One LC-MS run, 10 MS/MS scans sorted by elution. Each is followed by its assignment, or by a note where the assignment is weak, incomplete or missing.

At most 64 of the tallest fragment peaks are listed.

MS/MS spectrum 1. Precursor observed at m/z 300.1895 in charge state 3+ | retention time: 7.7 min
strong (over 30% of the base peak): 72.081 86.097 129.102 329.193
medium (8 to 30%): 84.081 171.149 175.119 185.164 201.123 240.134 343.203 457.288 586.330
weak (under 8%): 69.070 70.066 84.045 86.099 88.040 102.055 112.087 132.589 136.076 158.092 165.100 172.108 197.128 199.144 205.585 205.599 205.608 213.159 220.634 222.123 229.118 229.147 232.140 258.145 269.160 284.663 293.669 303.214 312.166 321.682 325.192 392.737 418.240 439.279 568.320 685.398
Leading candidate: IVVEKPGR picked at isotope +1
Confidence in the match: 99%
Matched intensity: 86%
Backbone bonds with an ion: 7 of 7
Protein match: Titin (Ttn, A2ASS6)
Fragment annotation: 86.097 [imm L/I]; 72.081 [imm V]; 329.193 [y3]; 586.330 [y5]; 171.149 [int. VV-28]; 457.288 [y4]; 185.164 [a2]; 201.123 [int. VE-28]; 84.081 [imm K-17]; 240.134 [int. EK-18]; 343.203 [y6^2]; 175.119 [y1]; 199.144 [int. VV]; 102.055 [imm E]; 284.663 [y5-18^2]; 70.066 [imm P]; 229.118 [int. VE]; 392.737 [y7^2]; 229.147 [y4^2]; 312.166 [y3-17]; 213.159 [b2]; 84.045 [imm E-18]; 685.398 [y6]; 568.320 [y5-18]; 165.100 [y3^2]; 293.669 [y5^2]; 232.140 [y2]; 220.634 [y4-17^2]; 258.145 [int. EK]; 112.087 [imm R-17]; 439.279 [y4-18]; 158.092 [y1-17]

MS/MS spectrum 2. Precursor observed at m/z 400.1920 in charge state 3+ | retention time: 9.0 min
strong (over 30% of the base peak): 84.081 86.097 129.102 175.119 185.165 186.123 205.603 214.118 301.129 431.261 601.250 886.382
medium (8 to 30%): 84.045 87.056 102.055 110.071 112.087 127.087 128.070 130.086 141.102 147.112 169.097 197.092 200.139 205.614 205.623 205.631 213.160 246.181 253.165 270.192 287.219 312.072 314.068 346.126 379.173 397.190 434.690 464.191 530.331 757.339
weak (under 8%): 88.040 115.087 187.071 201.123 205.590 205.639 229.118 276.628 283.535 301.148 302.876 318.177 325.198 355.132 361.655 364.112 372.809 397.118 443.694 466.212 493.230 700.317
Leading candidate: VNVEGVHC[Propionamide]DR
Confidence in the match: 75%
Fragment annotation: 186.123 [a2]; 601.250 [y4]; 301.129 [y4^2]; 175.119 [y1]; 886.382 [y7]; 214.118 [b2]; 757.339 [y6]; 464.191 [y3]; 110.071 [imm H]; 434.690 [y7-18^2]; 379.173 [y6^2]; 112.087 [imm R-17]; 197.092 [b2-17]; 84.045 [imm E-18]; 87.056 [imm N]; 102.055 [imm E]; 493.230 [y8^2]; 443.694 [y7^2]; 88.040 [imm D]; 700.317 [y5]

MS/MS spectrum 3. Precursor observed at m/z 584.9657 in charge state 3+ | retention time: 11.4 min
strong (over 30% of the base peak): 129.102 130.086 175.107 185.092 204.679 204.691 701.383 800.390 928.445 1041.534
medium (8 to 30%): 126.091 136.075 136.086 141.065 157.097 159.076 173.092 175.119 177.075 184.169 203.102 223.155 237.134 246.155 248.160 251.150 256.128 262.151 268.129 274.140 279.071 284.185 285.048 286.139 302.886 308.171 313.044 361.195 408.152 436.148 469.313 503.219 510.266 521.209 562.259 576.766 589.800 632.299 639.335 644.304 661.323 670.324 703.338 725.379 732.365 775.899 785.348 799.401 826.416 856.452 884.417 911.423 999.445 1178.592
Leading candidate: TTTTAVHIQPAQEQ[Deamidated]AR
Confidence in the match: 60%
Runners-up: TTTTAVHIQPAQ[Deamidated]EQAR - 40%
Localization is not certain.
Protein match: Titin (Ttn, A2ASS6)
Fragment annotation for the first candidate: 800.390 [y7]; 175.107 [a2]; 928.445 [y8]; 185.092 [b2-18]; 1041.534 [y9]; 203.102 [b2]; 175.119 [y1]; 1178.592 [y10]; 246.155 [y2]; 775.899 [y14^2]; 911.423 [y8-17]; 589.800 [y10^2]; 256.128 [int. TTA-18]; 286.139 [b3-18]; 308.171 [int. AVH]; 725.379 [y13^2]; 639.335 [y11^2]; 632.299 [y5]; 703.338 [y6]; 274.140 [int. TTA]; 826.416 [y15^2]

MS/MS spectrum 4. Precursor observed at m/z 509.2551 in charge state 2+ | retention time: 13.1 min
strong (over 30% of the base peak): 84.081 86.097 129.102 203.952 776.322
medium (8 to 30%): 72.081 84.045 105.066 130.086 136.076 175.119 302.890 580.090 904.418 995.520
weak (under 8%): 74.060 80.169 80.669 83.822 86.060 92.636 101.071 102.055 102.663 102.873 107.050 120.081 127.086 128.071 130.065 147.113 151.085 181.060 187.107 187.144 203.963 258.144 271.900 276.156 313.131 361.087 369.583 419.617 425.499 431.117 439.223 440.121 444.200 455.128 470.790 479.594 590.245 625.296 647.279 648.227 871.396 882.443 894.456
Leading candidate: IKEWYEK plus a sodium ion in place of a proton (+21.982 Da), site not determined
Confidence in the match: 90%
Fragment annotation: 86.097 [imm L/I]; 129.102 [y1-18]; 84.081 [imm K-17]; 776.322 [y5]; 904.418 [y6]; 136.076 [imm Y]; 84.045 [imm E-18]; 130.086 [y1-17]; 102.055 [imm E]; 147.113 [y1]; 444.200 [y6-17^2]; 625.296 [y4]; 871.396 [b6]; 258.144 [y2-18]; 276.156 [y2]; 439.223 [y3]

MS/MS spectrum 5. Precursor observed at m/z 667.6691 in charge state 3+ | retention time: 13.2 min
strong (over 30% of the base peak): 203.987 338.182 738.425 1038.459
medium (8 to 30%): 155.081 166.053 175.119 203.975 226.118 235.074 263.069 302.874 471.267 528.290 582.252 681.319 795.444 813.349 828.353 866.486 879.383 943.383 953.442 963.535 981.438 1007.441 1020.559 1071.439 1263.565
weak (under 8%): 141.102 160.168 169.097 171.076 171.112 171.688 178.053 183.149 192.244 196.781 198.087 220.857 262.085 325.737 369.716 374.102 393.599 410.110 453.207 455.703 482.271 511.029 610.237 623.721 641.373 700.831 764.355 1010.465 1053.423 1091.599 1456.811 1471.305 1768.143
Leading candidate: [Delta:H(2)C(2)]-NGDRGETGPAGPAGPIGPAGAR
Confidence in the match: 80%
Fragment annotation: 738.425 [y8]; 1038.459 [b11]; 528.290 [y6]; 795.444 [y9]; 813.349 [b8]; 963.535 [y11]; 175.119 [y1]; 226.118 [int. GPA]; 981.438 [b10]; 953.442 [a10]; 1020.559 [y12]; 471.267 [y5]; 866.486 [y10]; 1263.565 [b14]; 369.716 [y8^2]; 1010.465 [a11]; 482.271 [y11^2]; 1091.599 [y13]; 641.373 [y7]; 455.703 [b9^2]; 198.087 [b2]

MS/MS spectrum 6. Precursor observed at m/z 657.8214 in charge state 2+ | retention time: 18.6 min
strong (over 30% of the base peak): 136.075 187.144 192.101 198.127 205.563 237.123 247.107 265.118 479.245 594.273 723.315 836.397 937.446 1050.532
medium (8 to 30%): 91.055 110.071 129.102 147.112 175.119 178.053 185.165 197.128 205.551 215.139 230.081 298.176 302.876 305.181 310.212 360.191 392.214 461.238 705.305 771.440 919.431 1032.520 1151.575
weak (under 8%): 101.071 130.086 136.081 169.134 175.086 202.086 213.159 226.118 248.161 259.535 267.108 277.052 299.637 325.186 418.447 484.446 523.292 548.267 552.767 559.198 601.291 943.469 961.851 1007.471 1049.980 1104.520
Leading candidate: YTLTLEN[Deamidated]SSGTK
Confidence in the match: 98%
Matched intensity: 67%
Backbone bonds with an ion: 11 of 11
Fragment annotation: 136.075 [imm Y]; 247.107 [b2-18]; 237.123 [a2]; 937.446 [y9]; 479.245 [b4]; 723.315 [y7]; 594.273 [y6]; 836.397 [b7]; 265.118 [b2]; 1050.532 [y10]; 187.144 [int. TL-28]; 215.139 [int. TL]; 461.238 [b4-18]; 705.305 [y7-18]; 360.191 [b3-18]; 129.102 [y1-18]; 392.214 [y4]; 147.112 [y1]; 1151.575 [y11]; 305.181 [y3]; 919.431 [y9-18]; 1032.520 [y10-18]; 197.128 [int. TL-18]; 248.161 [y2]; 130.086 [y1-17]

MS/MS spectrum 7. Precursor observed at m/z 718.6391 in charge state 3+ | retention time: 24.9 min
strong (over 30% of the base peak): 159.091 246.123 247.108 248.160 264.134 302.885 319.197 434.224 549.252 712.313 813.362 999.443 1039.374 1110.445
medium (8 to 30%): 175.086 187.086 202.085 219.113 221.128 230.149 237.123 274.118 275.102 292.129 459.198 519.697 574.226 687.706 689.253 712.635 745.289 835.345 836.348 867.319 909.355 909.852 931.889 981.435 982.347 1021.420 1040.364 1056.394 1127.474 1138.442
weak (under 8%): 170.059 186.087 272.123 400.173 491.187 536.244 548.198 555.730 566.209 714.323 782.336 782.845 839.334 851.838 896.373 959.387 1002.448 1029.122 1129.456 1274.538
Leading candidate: QYANDNGVDGVWTYDDATK with a sodium ion in place of a proton (+21.982 Da) (unlocalised)
Confidence in the match: 90%
Protein match: Immunoglobulin G-binding protein G (spg, P06654)
Fragment annotation: 159.091 [imm W]; 813.362 [y7]; 712.313 [y6]; 1039.374 [b10-17]; 999.443 [y8]; 549.252 [y5]; 434.224 [y4]; 264.134 [a2]; 248.160 [y2]; 319.197 [y3]; 931.889 [y17^2]; 982.347 [b9-17]; 1138.442 [b11-17]; 274.118 [b2-18]; 275.102 [b2-17]; 230.149 [y2-18]; 292.129 [b2]; 1056.394 [b10]; 712.635 [precursor-18^3]; 981.435 [y8-18]; 867.319 [b8-17]; 459.198 [b4-18]; 896.373 [y16^2]; 272.123 [int. GVD]; 186.087 [int. AN]

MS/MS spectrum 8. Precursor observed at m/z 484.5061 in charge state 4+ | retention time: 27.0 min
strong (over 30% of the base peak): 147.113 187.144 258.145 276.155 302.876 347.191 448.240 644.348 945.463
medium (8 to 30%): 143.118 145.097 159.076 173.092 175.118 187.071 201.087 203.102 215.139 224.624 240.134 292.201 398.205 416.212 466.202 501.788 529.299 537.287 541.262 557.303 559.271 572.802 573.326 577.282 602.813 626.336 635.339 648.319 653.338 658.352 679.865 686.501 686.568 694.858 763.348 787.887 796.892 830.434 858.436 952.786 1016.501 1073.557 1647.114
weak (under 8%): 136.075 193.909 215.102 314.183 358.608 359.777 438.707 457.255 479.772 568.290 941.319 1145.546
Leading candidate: unknown

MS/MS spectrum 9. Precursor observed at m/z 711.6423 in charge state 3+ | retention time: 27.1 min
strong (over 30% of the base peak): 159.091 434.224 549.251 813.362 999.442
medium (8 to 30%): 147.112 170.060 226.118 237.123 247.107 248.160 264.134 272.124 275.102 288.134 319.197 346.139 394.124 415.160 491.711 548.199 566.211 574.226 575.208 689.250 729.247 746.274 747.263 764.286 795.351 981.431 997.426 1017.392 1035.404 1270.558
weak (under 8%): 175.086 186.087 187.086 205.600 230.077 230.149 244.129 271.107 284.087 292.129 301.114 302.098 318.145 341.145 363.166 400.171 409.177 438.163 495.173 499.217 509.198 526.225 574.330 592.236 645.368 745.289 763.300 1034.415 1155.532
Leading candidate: QYANDN[Deamidated]GVDGVWTYDDATK
Confidence in the match: 50%
Runners-up: QYANDNGVDGVWTYDDATK picked at isotope +1 - 40%
The extra dalton could be deamidation or an isotope peak.
Protein match: Immunoglobulin G-binding protein G (spg, P06654)
Fragment annotation for the first candidate: 813.362 [y7]; 999.442 [y8]; 159.091 [imm W]; 549.251 [y5]; 434.224 [y4]; 746.274 [b7-18]; 319.197 [y3]; 248.160 [y2]; 981.431 [y8-18]; 747.263 [b7-17]; 575.208 [b5-17]; 491.711 [y8-17^2]; 764.286 [b7]; 272.124 [int. N[Deamidated]GV]; 574.226 [b5-18]; 147.112 [y1]; 394.124 [int. YDD]; 1035.404 [b10]; 1270.558 [y11]; 1017.392 [b10-18]; 275.102 [b2-17]; 689.250 [b6-18]; 795.351 [y7-18]; 346.139 [b3-17]; 264.134 [a2]; 288.134 [int. WT]; 592.236 [b5]; 186.087 [int. AN]; 1155.532 [y10]; 301.114 [int. AND]; 495.173 [int. TYDD]; 230.077 [int. ND]; 363.166 [b3]; 292.129 [b2]; 230.149 [y2-18]; 302.098 [int. DDA]

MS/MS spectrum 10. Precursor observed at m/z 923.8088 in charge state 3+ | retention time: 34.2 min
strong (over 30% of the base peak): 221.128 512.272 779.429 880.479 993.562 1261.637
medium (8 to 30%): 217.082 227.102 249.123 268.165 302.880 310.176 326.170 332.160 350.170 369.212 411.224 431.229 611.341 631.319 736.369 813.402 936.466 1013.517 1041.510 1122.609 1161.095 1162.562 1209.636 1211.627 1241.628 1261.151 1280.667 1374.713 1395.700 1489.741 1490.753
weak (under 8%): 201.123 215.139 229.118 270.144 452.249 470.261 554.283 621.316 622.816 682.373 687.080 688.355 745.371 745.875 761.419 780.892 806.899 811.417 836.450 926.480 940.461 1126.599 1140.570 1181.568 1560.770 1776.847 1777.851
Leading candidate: TPQVSAELAQSYSSVIPSSGYLPSATK picked at isotope +1
Confidence in the match: 40%
Fragment annotation: 779.429 [y7]; 936.466 [y18^2]; 836.450 [y8]; 554.283 [y11^2]; 761.419 [y7-18]

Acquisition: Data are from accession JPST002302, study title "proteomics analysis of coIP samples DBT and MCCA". Organism: Mus musculus. Sample details: treatment: IgG control pull-down. The protease here was trypsin. The peptide ions were fragmented by HCD; the mass spectrometer was Q Exactive.